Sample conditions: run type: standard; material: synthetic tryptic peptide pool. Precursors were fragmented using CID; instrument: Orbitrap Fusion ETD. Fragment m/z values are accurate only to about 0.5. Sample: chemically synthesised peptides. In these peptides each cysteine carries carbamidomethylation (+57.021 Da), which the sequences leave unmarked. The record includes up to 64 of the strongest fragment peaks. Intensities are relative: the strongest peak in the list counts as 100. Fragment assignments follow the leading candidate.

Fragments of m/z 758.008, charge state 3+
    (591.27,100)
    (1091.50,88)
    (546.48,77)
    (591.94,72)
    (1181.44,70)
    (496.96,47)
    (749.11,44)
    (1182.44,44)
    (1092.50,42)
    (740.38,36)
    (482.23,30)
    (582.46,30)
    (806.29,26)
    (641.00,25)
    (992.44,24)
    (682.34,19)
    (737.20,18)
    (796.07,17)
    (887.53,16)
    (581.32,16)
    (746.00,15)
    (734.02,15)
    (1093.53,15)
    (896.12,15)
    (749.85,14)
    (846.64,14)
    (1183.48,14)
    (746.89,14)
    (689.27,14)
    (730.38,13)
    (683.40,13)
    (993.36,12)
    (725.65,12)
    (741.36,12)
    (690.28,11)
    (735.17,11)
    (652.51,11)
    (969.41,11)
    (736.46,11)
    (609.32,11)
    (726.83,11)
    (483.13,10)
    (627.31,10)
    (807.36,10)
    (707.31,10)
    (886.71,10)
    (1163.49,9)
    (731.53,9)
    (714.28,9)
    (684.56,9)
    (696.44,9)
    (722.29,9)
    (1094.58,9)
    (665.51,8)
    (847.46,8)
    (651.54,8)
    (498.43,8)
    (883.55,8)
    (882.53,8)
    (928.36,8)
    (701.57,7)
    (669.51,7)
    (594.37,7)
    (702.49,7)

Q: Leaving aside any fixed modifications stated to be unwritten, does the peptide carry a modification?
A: Yes, report oxidation on M19.

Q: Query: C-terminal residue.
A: Arginine [R].

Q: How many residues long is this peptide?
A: Residues: 20.

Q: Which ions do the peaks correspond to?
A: 482.23 [y(3) +CM(ox)R], 581.32 [y(4) +V], 682.34 [y(5) +T], 882.53 [y(7) +EA], 969.41 [y(8) +S], 1181.44 [y(10) +PD], 591.27 [y(10)^2], 641.00 [y(11)^2 +V], 734.02 [y(12)^2 +W], 707.31 [b(7)], 806.29 [b(8) +V], 992.44 [b(9) +W], 496.96 [b(9)^2], 1091.50 [b(10) +V], 546.48 [b(10)^2], 652.51 [b(12)^2 +PD], 796.07 [b(15)^2 +SEA], 846.64 [b(16)^2 +T], 896.12 [b(17)^2 +V], 689.27 [b(7)-H2O], 483.13 [y(3) 13C], 807.36 [b(8) 13C], 993.36 [b(9) 13C], 1092.50 [b(10) 13C], 1182.44 [y(10) 13C]

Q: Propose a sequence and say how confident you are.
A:
1. PSNEHAAVWVPDSEATVCM(ox)R (confidence 0.99)

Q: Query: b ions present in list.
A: b7, b8, b9, b10, b12, b15, b16 and b17.